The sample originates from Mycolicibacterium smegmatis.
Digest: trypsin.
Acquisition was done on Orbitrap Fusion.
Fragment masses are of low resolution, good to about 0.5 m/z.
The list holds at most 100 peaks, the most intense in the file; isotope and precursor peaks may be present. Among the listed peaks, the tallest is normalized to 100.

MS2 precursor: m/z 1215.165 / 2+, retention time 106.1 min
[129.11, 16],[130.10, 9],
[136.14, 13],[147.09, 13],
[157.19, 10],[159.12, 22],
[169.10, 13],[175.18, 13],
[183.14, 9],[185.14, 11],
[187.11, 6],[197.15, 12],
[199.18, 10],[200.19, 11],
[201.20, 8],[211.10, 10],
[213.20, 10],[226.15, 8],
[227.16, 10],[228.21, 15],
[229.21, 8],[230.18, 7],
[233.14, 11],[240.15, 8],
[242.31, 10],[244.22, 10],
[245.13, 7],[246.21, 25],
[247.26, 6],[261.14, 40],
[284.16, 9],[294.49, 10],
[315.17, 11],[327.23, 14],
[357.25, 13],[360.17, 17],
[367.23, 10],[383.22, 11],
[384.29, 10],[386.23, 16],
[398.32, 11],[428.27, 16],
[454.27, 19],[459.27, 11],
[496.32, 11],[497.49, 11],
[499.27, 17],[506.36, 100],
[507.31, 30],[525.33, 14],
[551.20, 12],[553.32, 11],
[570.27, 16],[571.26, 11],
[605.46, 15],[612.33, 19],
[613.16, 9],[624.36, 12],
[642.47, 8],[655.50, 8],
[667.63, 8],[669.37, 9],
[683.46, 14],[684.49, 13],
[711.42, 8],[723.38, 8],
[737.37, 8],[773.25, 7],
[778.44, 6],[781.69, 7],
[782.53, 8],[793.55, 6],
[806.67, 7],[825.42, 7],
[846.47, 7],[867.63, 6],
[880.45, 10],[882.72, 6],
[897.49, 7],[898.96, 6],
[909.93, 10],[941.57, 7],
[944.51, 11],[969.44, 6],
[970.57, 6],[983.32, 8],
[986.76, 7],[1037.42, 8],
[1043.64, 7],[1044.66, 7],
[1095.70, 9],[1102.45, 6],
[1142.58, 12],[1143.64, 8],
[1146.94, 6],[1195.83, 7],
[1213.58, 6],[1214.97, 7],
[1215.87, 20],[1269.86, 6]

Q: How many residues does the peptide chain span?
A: Its length is 23 residues.

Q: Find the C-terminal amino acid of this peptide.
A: Lysine, symbol K.

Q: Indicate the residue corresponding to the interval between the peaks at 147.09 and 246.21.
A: They sit 99.12 apart, and that matches valine (V) (residue mass 99.07).

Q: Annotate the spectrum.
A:
m/z 129.11: y1-H2O
m/z 136.14: Imm-Y
m/z 147.09: y1
m/z 159.12: Imm-W
m/z 228.21: y2-H2O
m/z 246.21: y2
m/z 357.25: b3
m/z 428.27: b4
m/z 499.27: b5
m/z 506.36: y4
m/z 507.31: y4 M+1
m/z 605.46: y5
m/z 612.33: b6
m/z 613.16: b6 M+1
m/z 655.50: a7
m/z 683.46: b7
m/z 782.53: b8
m/z 867.63: y7
m/z 1095.70: y9

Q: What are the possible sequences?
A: LGWAALAVGTSHAVLDYVVPYVK (secure, 99%)

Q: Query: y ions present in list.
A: y1, y2, y4, y5, y7 and y9.

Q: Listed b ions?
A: b3, b4, b5, b6, b7 and b8.